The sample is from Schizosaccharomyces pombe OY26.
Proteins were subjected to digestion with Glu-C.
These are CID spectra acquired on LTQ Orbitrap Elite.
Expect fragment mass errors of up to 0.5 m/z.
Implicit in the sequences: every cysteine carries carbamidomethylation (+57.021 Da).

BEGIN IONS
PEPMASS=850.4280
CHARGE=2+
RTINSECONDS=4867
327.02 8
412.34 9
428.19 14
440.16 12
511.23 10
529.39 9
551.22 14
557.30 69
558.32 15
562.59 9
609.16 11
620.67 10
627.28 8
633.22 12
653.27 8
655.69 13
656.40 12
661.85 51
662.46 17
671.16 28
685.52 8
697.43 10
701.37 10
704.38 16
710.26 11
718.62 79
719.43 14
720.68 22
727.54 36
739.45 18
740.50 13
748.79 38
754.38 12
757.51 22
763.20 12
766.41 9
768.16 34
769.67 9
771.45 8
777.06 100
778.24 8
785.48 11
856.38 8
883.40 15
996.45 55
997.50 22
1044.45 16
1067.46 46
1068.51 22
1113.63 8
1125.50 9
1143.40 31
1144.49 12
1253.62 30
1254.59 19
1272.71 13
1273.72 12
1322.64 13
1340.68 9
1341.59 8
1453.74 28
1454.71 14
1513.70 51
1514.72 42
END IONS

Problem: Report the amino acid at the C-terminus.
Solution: Glutamate (E)

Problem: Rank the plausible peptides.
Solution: SRAIEPDNIAGESIVE, probability 99%

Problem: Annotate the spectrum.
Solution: 633.22: y6, 704.38: y7 +A, 1143.40: y11, 1272.71: y12 +E, 428.19: b4, 557.30: b5 +E, 883.40: b8 +PDN, 996.45: b9 +I, 1067.46: b10 +A, 1253.62: b12 +GE, 627.28: b12²⁺, 1340.68: b13 +S, 1453.74: b14 +I, 727.54: b14²⁺, 777.06: b15²⁺ +V, 1125.50: y11-H2O, 1322.64: b13-H2O, 529.39: a5, 997.50: b9 13C, 1068.51: b10 13C, 1144.49: y11 13C, 1273.72: y12 13C, 1341.59: b13 13C, 1454.71: b14 13C